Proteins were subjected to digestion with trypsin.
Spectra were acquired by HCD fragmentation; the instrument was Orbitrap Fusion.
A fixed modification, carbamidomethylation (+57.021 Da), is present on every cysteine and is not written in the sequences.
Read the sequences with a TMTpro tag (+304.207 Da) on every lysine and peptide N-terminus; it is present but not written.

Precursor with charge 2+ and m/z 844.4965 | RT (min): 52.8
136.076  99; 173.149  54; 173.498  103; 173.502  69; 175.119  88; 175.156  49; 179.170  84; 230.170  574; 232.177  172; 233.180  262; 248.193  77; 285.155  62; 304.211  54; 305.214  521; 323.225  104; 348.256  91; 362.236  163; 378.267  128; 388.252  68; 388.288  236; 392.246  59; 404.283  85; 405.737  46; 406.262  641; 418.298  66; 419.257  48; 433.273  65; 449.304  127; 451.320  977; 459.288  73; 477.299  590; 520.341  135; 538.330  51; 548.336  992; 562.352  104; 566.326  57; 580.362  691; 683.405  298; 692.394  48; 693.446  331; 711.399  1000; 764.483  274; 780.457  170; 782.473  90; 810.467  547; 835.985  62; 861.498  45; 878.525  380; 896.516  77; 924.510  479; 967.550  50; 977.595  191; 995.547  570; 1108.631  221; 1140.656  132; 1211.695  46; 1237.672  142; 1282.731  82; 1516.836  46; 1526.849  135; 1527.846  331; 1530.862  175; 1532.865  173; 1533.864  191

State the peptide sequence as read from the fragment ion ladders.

The uncharged mass of the precursor at m/z 844.4965 (2+) is 1686.978 Da.

y series, reading in from the C-terminus, initial value water plus a proton (19.018):
y1 451.320: +432.302 = K(+304.21)
y2 580.362: +129.042 = E
y3 693.446: +113.084 = L/I
y4 764.483: +71.037 = A
y5 878.525: +114.042 = N
y6 977.595: +99.070 = V
y7 1140.656: +163.061 = Y
y8 1211.695: +71.039 = A
y9 1282.731: +71.036 = A
Interval from the last y ion to the full peptide (MH+): 405.25 = T with the terminal +304.21

Reading from the N-terminal end, the b series starts at a proton (1.007):
b1 406.262: +405.255 = T with the terminal +304.21
b2 477.299: +71.037 = A
b3 548.336: +71.037 = A
b4 711.399: +163.063 = Y
b5 810.467: +99.068 = V
b6 924.510: +114.043 = N
b7 995.547: +71.037 = A
b8 1108.631: +113.084 = L/I
b9 1237.672: +129.041 = E
From the end of the b ladder to the whole peptide (MH+, less water): 432.30 = K(+304.21)

The peptide TAAYVNAIEK is the match, with a theoretical mass of 1686.980 Da. These steps cannot tell L from I.

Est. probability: 0.99
Peak identities: 451.320 y1, 580.362 y2, 693.446 y3, 764.483 y4, 878.525 y5, 977.595 y6, 1140.656 y7, 1211.695 y8, 1282.731 y9, 406.262 b1, 477.299 b2, 548.336 b3, 711.399 b4, 810.467 b5, 924.510 b6, 995.547 b7, 1108.631 b8, 1237.672 b9, 562.352 y2-18, 861.498 y5-17, 459.288 b2-18, 378.267 a1, 449.304 a2, 520.341 a3, 683.405 a4, 782.473 a5, 896.516 a6, 967.550 a7, 835.985 parent-17^2, 285.155 VNA internal, 136.076 Imm-Y, 305.214 whole tag